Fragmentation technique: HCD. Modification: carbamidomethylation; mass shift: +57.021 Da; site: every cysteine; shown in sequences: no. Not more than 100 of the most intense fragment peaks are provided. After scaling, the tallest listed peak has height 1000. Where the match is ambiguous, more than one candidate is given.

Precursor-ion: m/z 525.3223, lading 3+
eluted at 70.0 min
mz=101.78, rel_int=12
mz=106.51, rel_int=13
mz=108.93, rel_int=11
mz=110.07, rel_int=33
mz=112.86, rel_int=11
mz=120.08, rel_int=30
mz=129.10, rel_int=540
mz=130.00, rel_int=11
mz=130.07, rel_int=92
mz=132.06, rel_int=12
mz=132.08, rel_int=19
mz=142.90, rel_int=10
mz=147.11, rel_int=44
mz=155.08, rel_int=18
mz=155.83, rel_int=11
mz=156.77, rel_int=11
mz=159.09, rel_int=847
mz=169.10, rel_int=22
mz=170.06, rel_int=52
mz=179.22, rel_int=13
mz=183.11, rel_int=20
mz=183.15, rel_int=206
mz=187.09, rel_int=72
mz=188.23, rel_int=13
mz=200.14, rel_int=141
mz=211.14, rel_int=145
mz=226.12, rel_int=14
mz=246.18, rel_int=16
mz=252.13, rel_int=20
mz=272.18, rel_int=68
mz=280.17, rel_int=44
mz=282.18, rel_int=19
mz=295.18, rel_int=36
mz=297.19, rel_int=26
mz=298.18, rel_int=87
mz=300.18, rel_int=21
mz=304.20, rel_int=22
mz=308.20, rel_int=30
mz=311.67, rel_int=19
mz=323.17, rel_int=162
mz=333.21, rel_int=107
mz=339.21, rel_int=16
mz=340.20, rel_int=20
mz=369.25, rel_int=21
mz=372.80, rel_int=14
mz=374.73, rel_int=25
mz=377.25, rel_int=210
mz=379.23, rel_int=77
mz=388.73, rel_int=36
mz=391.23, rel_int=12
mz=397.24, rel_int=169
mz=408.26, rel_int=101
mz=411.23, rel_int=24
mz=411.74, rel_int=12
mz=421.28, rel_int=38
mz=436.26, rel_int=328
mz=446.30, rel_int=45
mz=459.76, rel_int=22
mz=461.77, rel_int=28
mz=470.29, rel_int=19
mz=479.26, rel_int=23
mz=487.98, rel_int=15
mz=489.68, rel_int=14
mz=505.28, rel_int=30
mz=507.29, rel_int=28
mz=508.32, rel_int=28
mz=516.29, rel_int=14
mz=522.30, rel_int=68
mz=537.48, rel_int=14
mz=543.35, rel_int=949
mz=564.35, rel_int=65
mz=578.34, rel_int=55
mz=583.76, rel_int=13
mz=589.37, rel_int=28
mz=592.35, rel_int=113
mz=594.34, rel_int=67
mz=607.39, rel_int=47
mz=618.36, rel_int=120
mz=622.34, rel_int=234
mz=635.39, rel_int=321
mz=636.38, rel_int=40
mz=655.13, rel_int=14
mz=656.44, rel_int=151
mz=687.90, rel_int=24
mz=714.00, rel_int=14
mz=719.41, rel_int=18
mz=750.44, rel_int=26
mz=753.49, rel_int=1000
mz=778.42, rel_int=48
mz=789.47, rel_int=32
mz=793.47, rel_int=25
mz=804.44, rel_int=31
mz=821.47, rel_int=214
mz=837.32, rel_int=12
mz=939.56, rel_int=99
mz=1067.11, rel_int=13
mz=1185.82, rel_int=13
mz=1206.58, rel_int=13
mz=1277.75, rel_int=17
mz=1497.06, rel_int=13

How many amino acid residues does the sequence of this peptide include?
Length: 15 residues.

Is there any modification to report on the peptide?
No reportable modification.

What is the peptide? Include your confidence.
AKPGPALWPLPLSVK (confidence 99%)

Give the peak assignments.
147.11,y1
246.18,y2
333.21,y3
446.30,y4
543.35,y5
272.18,y5++
656.44,y6
753.49,y7
377.25,y7++
939.56,y8
470.29,y8++
1277.75,y12
200.14,b2
297.19,b3
522.30,b6
635.39,b7
821.47,b8
459.76,b9++
129.10,y1-H2O
461.77,y8-NH3++
183.11,b2-NH3
280.17,b3-NH3
169.10,b4-NH3++
505.28,b6-NH3
618.36,b7-NH3
804.44,b8-NH3
607.39,a7
793.47,a8
155.08,int(PG)
183.15,int(PL-CO)
211.14,int(PL)
252.13,int(PGP)
282.18,int(PAL)
298.18,int(PLS)
308.20,int(PLP)
323.17,int(PGPA)
397.24,int(PLSV)
421.28,int(PLPL)
436.26,int(PGPAL)
508.32,int(PLPLS)
622.34,int(PGPALW)
159.09,immonium W

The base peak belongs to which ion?
That peak, m/z 753.49, is y7: the last 7 residues (PLPLSVK), charge 1+.

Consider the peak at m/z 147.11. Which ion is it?
m/z 147.11 = y1; the last residue (K), charge 1+.

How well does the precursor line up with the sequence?
Using the theoretical m/z of 525.3203, one obtains an error of +3.7 ppm.

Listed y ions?
y1, y2, y3, y4, y5, y6, y7, y8 and y12.